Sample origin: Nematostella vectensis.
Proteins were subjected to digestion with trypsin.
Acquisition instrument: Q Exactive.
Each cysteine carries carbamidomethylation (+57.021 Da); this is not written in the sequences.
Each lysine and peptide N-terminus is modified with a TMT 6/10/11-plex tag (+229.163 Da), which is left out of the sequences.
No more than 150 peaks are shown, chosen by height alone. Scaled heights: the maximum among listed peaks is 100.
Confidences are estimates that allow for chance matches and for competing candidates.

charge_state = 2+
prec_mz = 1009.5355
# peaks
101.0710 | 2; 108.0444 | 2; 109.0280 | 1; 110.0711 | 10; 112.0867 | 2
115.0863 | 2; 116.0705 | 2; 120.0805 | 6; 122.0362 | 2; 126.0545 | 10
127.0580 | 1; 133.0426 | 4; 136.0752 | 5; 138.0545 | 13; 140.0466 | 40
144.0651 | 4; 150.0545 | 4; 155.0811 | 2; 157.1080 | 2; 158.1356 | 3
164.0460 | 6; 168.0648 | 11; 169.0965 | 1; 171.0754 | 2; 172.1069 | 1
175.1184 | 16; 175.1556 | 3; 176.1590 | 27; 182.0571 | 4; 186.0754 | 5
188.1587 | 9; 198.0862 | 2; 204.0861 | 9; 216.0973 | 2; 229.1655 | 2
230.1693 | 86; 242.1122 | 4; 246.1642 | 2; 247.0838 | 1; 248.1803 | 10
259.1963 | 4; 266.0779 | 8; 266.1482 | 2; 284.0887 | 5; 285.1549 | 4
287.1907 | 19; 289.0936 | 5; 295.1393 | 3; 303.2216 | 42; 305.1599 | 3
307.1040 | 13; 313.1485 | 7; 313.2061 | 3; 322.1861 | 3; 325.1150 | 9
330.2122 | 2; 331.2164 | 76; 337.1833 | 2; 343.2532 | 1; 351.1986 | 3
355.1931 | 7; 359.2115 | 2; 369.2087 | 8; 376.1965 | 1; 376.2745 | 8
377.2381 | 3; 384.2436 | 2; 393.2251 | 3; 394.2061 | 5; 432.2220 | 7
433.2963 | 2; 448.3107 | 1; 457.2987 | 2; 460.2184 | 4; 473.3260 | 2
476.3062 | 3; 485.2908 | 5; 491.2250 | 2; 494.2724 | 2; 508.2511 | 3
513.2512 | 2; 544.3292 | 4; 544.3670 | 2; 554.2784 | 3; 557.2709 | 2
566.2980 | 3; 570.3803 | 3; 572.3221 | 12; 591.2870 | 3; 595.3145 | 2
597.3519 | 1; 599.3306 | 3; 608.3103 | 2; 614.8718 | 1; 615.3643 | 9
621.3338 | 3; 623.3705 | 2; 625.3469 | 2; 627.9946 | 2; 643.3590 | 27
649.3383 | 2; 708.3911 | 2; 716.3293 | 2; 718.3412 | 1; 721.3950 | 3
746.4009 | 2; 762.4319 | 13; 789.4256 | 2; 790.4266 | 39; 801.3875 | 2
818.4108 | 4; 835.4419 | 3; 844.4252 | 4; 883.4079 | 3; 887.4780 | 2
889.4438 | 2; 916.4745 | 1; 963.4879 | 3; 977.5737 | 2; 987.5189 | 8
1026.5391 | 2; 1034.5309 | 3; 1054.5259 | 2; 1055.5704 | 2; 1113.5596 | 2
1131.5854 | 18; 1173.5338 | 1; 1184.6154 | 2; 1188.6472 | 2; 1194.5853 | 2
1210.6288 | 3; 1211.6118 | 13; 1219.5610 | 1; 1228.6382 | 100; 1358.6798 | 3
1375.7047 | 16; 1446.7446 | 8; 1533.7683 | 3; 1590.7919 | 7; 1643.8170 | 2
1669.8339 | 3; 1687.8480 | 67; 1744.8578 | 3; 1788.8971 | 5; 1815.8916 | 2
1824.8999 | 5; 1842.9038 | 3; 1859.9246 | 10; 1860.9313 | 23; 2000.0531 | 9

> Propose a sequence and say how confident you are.
TPGSAFPPAQNLNTAFR, probability 99%

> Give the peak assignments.
y(1) +R = 175.1184 | y(2) +F = 322.1861 | y(3) +A = 393.2251 | y(4) +T = 494.2724 | y(5) +N = 608.3103 | y(6) +L = 721.3950 | y(7) +N = 835.4419 | y(8) +Q = 963.4879 | y(9) +A = 1034.5309 | y(10) +P = 1131.5854 | y(10)²⁺ = 566.2980 | y(11) +P = 1228.6382 | y(12) +F = 1375.7047 | y(13) +A = 1446.7446 | y(14) +S = 1533.7683 | y(15) +G = 1590.7919 | y(16) +P = 1687.8480 | y(16)²⁺ = 844.4252 | b(1) +T = 331.2164 | b(3) +PG = 485.2908 | b(4) +S = 572.3221 | b(5) +A = 643.3590 | b(6) +F = 790.4266 | b(7) +P = 887.4780 | b(9) +PA = 1055.5704 | y(1)-H2O = 157.1080 | y(2)-NH3 = 305.1599 | y(3)-NH3 = 376.1965 | y(5)-NH3 = 591.2870 | y(7)-NH3 = 818.4108 | y(11)-H2O = 1210.6288 | y(11)-NH3 = 1211.6118 | y(12)-NH3 = 1358.6798 | y(16)-H2O = 1669.8339 | b(5)-H2O = 625.3469 | a(1) = 303.2216 | a(3) = 457.2987 | a(4) = 544.3292 | a(5) = 615.3643 | a(6) = 762.4319 | PG internal = 155.0811 | PA internal = 169.0965 | NT-H2O internal = 198.0862 | NT internal = 216.0973 | PGS internal = 242.1122 | PPA internal = 266.1482 | PGSA internal = 313.1485 | PPAQ internal = 394.2061 | PGSAF internal = 460.2184 | PPAQN internal = 508.2511 | PGSAFP internal = 557.2709 | PPAQNL internal = 621.3338 | imm Q = 101.0710 | imm R-NH3 = 112.0867 | imm F = 120.0805 | whole tag = 230.1693

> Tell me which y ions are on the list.
y1, y2, y3, y4, y5, y6, y7, y8, y9, y10, y11, y12, y13, y14, y15 and y16.